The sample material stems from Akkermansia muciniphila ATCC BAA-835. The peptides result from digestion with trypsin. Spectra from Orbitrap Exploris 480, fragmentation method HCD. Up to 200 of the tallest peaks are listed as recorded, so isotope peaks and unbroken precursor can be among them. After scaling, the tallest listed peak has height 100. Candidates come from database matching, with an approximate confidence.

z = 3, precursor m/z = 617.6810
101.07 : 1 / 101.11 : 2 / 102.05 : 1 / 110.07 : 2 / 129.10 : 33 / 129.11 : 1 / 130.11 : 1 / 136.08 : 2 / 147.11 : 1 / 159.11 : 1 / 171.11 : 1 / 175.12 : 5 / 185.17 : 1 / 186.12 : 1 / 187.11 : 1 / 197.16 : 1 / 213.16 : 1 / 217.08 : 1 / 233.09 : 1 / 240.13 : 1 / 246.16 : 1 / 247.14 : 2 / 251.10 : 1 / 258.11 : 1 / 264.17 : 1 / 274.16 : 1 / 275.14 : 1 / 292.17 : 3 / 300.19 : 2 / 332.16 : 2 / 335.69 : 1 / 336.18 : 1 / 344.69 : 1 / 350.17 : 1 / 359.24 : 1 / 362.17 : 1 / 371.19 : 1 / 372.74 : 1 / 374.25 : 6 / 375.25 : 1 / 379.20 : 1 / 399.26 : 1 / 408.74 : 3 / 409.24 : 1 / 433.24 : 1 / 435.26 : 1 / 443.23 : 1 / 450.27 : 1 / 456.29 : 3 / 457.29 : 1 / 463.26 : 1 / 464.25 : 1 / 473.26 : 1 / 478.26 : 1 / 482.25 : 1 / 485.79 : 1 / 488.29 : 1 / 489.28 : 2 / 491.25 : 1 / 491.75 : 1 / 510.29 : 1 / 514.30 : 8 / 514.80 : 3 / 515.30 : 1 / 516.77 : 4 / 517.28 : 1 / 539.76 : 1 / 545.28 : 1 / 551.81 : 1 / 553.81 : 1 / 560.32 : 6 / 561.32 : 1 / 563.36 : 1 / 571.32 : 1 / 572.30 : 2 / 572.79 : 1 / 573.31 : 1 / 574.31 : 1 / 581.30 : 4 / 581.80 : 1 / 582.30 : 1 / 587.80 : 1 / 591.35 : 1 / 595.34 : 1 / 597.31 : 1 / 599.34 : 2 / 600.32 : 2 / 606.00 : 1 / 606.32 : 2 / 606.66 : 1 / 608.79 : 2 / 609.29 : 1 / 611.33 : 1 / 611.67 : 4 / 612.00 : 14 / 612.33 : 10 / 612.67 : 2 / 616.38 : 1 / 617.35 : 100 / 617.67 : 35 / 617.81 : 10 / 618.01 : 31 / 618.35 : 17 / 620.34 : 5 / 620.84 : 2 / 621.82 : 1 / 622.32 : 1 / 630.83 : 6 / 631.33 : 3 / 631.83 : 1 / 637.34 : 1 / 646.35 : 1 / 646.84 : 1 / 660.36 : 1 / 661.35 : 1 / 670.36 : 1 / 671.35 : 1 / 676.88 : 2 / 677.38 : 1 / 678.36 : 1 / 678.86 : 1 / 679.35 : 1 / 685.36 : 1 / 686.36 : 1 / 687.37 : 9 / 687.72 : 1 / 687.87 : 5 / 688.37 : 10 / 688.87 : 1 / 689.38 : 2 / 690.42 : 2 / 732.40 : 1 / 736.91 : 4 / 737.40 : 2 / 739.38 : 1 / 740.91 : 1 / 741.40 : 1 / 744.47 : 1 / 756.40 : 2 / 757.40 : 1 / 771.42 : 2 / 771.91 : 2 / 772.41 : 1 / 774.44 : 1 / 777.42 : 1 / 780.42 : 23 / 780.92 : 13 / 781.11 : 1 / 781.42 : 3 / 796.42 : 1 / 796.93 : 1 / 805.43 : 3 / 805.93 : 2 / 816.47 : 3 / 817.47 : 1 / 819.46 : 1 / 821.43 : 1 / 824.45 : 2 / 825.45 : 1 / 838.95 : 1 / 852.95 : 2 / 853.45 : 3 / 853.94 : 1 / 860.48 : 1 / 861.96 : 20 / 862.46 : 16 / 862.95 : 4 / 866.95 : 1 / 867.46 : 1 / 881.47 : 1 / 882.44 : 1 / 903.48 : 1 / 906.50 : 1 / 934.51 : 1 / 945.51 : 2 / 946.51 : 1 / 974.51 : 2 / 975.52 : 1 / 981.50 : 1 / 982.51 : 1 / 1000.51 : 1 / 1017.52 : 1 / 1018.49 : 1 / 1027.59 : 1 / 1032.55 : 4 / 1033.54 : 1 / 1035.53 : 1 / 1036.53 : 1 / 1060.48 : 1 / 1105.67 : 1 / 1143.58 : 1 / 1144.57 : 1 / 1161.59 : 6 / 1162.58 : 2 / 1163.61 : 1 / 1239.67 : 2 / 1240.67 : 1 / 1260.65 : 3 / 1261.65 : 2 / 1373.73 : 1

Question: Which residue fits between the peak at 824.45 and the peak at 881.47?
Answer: The gap equals 57.02 and corresponds to glycine (G), which has a residue mass of 57.02.

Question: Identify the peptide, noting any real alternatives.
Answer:
1) KLEQLPDGPEKKEALR	confident, 99%

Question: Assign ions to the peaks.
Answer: 612.33 -> internal-PEKKE, 514.30 -> y9^2+, 175.12 -> y1, 620.34 -> y11^2+, 611.67 -> precursor-H2O^3+, 805.43 -> y14^2+, 514.80 -> y9^2+ iso1, 853.45 -> y15-NH3^2+, 620.84 -> y11^2+ iso1, 824.45 -> b7, 1239.67 -> y11, 101.11 -> a1, 805.93 -> y14^2+ iso1, 676.88 -> y12^2+, 732.40 -> y13-NH3^2+, 102.05 -> imm E, 1027.59 -> y9, 740.91 -> y13^2+, 1240.67 -> y11 iso1, 796.42 -> y14-H2O^2+, 101.07 -> imm Q, 677.38 -> y12^2+ iso1, 372.74 -> y6^2+, 359.24 -> y3, 744.47 -> y6, 485.79 -> y8^2+, 796.93 -> y14-H2O^2+ iso1, 825.45 -> b7 iso1, 545.28 -> b10-H2O^2+, 881.47 -> b8, 595.34 -> b5-NH3, 515.30 -> y9^2+ iso2
Likely interfering peptide: KYSVLVESEKQADKAR (3+), giving 246.16 -> y2, 292.17 -> b2, 374.25 -> y3, 379.20 -> b3, 478.26 -> b4, 489.28 -> y4, 560.32 -> y5, 591.35 -> b5, 688.37 -> y6, 690.42 -> b6, 816.47 -> y7, 819.46 -> b7, 906.50 -> b8, 945.51 -> y8, 1032.55 -> y9, 1035.53 -> b9, 1161.59 -> y10, 1260.65 -> y11, 1373.73 -> y12